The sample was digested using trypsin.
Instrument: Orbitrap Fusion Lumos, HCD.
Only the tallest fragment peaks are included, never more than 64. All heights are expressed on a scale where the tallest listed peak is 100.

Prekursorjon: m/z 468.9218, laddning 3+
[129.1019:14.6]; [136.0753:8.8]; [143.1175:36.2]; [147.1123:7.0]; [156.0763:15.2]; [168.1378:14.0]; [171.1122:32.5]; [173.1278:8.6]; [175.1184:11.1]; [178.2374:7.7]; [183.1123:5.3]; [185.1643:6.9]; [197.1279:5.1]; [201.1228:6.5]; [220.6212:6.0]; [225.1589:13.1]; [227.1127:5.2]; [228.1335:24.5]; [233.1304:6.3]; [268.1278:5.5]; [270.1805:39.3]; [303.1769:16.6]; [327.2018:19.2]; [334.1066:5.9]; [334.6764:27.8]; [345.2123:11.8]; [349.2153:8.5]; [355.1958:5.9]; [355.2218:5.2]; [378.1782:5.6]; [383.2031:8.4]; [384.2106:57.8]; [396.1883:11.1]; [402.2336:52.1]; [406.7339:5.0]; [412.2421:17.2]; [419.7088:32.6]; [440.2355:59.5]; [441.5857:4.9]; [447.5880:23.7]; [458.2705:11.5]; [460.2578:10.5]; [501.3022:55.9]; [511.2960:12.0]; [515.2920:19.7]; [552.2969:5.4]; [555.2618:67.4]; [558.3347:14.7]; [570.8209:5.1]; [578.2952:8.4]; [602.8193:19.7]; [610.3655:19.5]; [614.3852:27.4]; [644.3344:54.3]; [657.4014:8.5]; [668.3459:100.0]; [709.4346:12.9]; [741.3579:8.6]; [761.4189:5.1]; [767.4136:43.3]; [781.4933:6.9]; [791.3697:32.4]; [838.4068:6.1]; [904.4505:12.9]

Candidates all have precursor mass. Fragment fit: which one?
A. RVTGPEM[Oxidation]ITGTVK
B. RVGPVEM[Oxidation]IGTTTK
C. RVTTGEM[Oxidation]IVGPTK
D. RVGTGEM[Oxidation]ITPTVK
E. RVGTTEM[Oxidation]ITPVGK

Answer: C, RVTTGEM[Oxidation]IVGPTK. How many b and y ions does each candidate match? 2 for A, 1 for B, 12 for C, 1 for D and 9 for E.

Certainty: 99%
What each peak is:
mz,ion
129.1019,y1-H2O
147.1123,y1
270.1805,int. IVG
327.2018,y3-H2O
334.1066,int. GEM[Oxidation]
345.2123,y3
355.1958,int. VGPT
396.1883,b7++
402.2336,y4
447.5880,precursor-CH4SO+++
458.2705,b4
501.3022,y5
515.2920,b5
614.3852,y6
644.3344,b6
761.4189,y7
791.3697,b7
904.4505,b8